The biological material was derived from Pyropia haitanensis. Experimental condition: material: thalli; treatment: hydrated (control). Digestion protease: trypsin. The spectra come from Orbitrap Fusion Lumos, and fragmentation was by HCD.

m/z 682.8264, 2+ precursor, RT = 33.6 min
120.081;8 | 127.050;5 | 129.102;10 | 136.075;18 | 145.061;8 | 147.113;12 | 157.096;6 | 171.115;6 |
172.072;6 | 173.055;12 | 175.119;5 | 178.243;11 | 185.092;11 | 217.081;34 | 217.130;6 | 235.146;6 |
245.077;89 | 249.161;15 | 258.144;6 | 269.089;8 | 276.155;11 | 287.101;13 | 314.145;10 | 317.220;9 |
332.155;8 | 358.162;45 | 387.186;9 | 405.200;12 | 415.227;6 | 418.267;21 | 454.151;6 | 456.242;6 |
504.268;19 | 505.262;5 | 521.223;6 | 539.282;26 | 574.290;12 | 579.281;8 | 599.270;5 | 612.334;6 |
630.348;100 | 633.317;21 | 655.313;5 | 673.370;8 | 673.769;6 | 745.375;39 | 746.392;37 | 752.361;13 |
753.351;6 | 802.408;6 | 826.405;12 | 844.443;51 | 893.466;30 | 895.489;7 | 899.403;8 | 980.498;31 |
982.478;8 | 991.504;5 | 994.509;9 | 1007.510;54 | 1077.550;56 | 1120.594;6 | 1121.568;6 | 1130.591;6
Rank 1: DELYVDPDTGLK (prob. 0.90)
Modified residues: none
Chemical formula: C60H93N13O23
Marked peaks: 129.102 is y1-H2O | 136.075 is imm Y | 147.113 is y1 | 171.115 is internal GL | 217.081 is a2 | 245.077 is b2 | 317.220 is y3 | 358.162 is b3 | 387.186 is internal DTGL | 418.267 is y4 | 521.223 is b4 | 612.334 is y6-H2O | 630.348 is y6 | 745.375 is y7 | 844.443 is y8 | 1007.510 is y9 | 1120.594 is y10